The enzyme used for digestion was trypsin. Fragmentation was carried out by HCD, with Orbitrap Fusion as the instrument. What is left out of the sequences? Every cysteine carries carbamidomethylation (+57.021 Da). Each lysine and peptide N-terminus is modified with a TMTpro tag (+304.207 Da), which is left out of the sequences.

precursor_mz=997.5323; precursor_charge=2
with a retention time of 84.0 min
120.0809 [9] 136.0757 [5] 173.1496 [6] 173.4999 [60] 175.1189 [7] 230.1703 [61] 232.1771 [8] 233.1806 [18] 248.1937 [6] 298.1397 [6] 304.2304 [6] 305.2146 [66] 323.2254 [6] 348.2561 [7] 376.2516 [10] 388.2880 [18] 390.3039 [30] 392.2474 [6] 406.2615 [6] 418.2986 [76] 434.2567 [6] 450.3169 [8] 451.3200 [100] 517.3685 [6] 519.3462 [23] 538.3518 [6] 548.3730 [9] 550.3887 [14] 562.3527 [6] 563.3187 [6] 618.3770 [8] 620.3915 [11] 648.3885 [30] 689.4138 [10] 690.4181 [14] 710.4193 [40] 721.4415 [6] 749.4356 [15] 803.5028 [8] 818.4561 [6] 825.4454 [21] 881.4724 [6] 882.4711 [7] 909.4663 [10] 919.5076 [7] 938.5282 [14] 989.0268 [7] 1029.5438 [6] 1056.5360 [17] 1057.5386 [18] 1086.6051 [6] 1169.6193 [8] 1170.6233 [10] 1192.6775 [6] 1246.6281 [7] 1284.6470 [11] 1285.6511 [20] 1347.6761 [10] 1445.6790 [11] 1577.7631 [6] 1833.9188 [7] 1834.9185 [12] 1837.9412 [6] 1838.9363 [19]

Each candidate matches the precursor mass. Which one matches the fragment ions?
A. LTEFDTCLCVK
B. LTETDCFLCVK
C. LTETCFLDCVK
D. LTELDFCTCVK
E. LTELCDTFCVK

C

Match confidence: confident, 99%
Peak annotations: immonium F (120.0809) | whole tag (305.2146) | a1 (390.3039) | b1 (418.2986) | y1 (451.3200) | b2 (519.3462) | y2 (550.3887) | a3 (620.3915) | b3 (648.3885) | y3 (710.4193) | a4 (721.4415) | b4 (749.4356) | y4 (825.4454) | a5 (881.4724) | a5 M+1 (882.4711) | b5 (909.4663) | y5 (938.5282) | precursor-NH3^2 (989.0268) | b6 (1056.5360) | b6 M+1 (1057.5386) | b7 (1169.6193) | b7 M+1 (1170.6233) | b8 (1284.6470)